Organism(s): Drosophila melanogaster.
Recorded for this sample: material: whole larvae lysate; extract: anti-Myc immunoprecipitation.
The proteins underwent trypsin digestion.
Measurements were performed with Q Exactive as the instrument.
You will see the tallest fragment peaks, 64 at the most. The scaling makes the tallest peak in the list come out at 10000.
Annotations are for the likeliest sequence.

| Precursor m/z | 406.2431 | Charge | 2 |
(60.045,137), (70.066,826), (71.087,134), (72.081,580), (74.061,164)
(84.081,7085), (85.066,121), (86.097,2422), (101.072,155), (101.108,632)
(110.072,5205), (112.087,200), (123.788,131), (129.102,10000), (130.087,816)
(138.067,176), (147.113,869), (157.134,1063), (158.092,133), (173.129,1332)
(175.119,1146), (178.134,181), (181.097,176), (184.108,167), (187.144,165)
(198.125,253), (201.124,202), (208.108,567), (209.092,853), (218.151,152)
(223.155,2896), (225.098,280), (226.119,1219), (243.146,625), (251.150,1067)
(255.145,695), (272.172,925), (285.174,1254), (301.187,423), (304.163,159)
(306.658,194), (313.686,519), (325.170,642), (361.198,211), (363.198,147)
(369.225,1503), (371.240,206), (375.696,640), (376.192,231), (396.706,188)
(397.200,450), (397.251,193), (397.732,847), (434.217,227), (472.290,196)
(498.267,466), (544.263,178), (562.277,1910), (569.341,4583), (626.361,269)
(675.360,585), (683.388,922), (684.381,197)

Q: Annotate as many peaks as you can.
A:
| m/z | ion |
|---|---|
| 175.119 | y1 |
| 272.172 | y2 |
| 371.240 | y3 |
| 472.290 | y4 |
| 569.341 | y5 |
| 285.174 | y5²⁺ |
| 683.388 | y6 |
| 243.146 | b2 |
| 158.092 | y1-NH3 |
| 255.145 | y2-NH3 |
| 226.119 | b2-NH3 |
| 101.108 | a1 |
| 397.732 | precursor-NH3²⁺ |
| 70.066 | immonium P |
| 72.081 | immonium V |
| 74.061 | immonium T |
| 84.081 | immonium K-NH3 |
| 112.087 | immonium R-NH3 |

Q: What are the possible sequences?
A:
1. KNPTVPR - 99%